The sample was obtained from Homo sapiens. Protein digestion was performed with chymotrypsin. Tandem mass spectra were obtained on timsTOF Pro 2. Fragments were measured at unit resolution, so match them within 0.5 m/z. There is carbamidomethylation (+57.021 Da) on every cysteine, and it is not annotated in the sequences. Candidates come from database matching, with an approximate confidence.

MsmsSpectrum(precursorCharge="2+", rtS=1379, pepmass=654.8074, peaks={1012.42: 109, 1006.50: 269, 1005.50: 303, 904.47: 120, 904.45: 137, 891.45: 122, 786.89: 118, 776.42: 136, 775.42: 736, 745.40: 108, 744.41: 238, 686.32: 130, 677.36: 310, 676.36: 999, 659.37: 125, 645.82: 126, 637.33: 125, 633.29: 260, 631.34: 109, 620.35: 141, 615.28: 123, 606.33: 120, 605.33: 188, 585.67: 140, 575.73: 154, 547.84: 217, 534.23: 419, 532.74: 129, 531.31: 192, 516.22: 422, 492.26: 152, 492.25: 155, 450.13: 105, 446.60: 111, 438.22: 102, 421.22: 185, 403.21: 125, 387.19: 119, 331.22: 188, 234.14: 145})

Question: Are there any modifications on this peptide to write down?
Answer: Modifications to report: none.

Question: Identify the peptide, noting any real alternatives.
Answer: SSETEVALARDM
Conf.: confident

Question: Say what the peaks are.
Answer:
421.22,y3
492.25,y4
605.33,y5
676.36,y6
775.42,y7
904.45,y8
1005.50,y9
534.23,b5
633.29,b6
403.21,y3-H2O
659.37,y6-NH3
387.19,b4-H2O
516.22,b5-H2O
615.28,b6-H2O
686.32,b7-H2O
645.82,parent-H2O++
677.36,y6 13C
776.42,y7 13C